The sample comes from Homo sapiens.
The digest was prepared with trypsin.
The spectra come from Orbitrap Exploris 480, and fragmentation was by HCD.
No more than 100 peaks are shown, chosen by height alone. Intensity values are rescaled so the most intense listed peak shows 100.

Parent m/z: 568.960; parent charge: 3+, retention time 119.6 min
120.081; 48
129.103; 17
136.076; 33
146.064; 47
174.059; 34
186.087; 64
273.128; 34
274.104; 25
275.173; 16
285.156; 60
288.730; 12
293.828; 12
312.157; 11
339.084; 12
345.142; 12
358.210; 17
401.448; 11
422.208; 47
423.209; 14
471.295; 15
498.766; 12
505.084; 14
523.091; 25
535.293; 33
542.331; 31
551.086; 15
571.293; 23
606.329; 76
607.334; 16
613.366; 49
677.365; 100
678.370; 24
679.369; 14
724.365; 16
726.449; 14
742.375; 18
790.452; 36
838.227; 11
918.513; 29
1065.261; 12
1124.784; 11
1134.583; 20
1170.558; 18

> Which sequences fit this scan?
  (ac)-MVGQLSEGAIAAIM(ox)QK | confident, 99%

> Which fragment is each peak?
{"129.10": "y1-18", "146.06": "a1", "174.06": "b1", "186.09": "GQ internal", "273.13": "b2", "274.10": "SEG internal", "275.17": "y2", "285.16": "VGQ internal", "345.14": "SEGA internal", "358.21": "y3-64", "422.21": "y3", "423.21": "y3 iso1", "471.30": "y4-64", "535.29": "y4", "542.33": "y5-64", "571.29": "b5", "606.33": "y5", "607.33": "y5 iso1", "613.37": "y6-64", "677.37": "y6", "678.37": "y6 iso1", "679.37": "y6 iso2", "726.45": "y7-64", "790.45": "y7", "918.51": "y9", "1134.58": "y11"}

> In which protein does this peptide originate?
Replication protein A 70 kDa DNA-binding subunit (RPA1, P27694), residues 1 to 16.